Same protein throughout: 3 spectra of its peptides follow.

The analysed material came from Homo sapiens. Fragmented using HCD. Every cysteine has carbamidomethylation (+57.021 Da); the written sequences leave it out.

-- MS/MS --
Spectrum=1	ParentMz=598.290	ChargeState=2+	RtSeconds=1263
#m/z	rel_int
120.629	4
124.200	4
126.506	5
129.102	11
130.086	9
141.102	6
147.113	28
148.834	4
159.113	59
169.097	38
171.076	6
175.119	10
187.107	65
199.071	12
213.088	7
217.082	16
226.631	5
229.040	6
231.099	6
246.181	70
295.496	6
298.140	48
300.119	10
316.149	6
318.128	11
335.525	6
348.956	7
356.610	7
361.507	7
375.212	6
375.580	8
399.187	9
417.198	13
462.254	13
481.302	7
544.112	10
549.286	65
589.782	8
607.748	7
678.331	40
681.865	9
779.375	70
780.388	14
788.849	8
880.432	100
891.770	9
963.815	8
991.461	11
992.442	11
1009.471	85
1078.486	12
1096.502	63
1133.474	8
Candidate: VSETTESTDVK (0.99)
Marked peaks:
y(1)-H2O+ 129.102
y(1)-NH3+ 130.086
y(1)+ 147.113
a(2)+ 159.113
b(2)-H2O+ 169.097
b(2)+ 187.107
int(SE-H2O) 199.071
int(ET-H2O) 213.088
int(SE) 217.082
int(ET) 231.099
y(2)+ 246.181
b(3)-H2O+ 298.140
int(SET-H2O) 300.119
b(3)+ 316.149
int(SET) 318.128
b(4)-H2O+ 399.187
b(4)+ 417.198
y(4)+ 462.254
y(5)+ 549.286
p-NH3++ 589.782
y(6)+ 678.331
y(7)+ 779.375
y(8)+ 880.432
y(9)-H2O+ 991.461
y(9)-NH3+ 992.442
y(9)+ 1009.471
y(10)-H2O+ 1078.486
y(10)+ 1096.502

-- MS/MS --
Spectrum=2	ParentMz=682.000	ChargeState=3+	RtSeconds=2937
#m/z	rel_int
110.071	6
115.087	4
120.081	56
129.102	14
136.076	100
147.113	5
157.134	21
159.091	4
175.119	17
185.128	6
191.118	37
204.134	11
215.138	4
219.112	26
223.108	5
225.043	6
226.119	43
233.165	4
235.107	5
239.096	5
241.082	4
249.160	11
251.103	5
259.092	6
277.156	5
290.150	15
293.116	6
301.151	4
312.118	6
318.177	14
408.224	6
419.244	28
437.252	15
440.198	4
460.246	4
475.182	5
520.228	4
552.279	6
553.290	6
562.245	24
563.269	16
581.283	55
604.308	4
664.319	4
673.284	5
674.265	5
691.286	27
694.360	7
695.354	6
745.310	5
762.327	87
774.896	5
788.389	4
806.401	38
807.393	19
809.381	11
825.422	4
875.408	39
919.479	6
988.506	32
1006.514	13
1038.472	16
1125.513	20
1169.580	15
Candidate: HGLSWPQLSYIAEDENGK (0.90)
Marked peaks:
H immonium 110.071
y(1)-H2O+ 129.102
Y immonium 136.076
y(1)+ 147.113
int(IA-CO) 157.134
W immonium 159.091
int(IA) 185.128
y(2)+ 204.134
int(SY-CO) 223.108
int(PQ) 226.119
int(YI-CO) 249.160
int(SY) 251.103
int(YI) 277.156
y(3)-NH3+ 301.151
y(3)+ 318.177
b(8)++ 460.246
a(5)+ 553.290
y(5)+ 562.245
b(5)-H2O+ 563.269
b(5)+ 581.283
y(6)-H2O+ 673.284
y(6)-NH3+ 674.265
y(6)+ 691.286
y(7)-NH3+ 745.310
y(7)+ 762.327
b(7)-H2O+ 788.389
b(7)+ 806.401
y(8)+ 875.408
b(8)+ 919.479
b(9)-H2O+ 988.506
b(9)+ 1006.514
y(9)+ 1038.472
y(10)+ 1125.513
b(10)+ 1169.580

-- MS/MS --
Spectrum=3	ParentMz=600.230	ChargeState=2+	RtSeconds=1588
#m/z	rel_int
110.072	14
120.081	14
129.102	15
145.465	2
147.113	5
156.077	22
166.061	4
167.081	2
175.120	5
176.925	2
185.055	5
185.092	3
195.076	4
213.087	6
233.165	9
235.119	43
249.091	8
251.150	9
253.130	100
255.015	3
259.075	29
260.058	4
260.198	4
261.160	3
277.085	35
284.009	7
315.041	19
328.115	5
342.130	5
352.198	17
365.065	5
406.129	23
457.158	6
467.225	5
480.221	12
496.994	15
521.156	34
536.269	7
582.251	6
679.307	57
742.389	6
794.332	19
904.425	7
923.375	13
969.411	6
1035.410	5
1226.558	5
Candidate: M[Oxidation]EEDPDDVPH (0.99)
Marked peaks:
H immonium 110.072
y(1)+ 156.077
b(2)-CH4SO+ 213.087
y(2)-H2O+ 235.119
a(2)+ 249.091
y(2)+ 253.130
b(2)-H2O+ 259.075
b(2)+ 277.085
int(DPD) 328.115
b(3)-CH4SO+ 342.130
y(3)+ 352.198
b(3)+ 406.129
b(4)-CH4SO+ 457.158
y(4)+ 467.225
b(4)+ 521.156
y(5)+ 582.251
y(6)+ 679.307
y(7)+ 794.332
y(8)+ 923.375

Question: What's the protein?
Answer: N-alpha-acetyltransferase 10 (NAA10, P41227).

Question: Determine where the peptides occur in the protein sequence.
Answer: HGLSWPQLSYIAEDENGK (34-51), MEEDPDDVPH (60-69), VSETTESTDVK (215-225).

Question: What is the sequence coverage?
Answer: 17% of the sequence (39 out of 235 residues).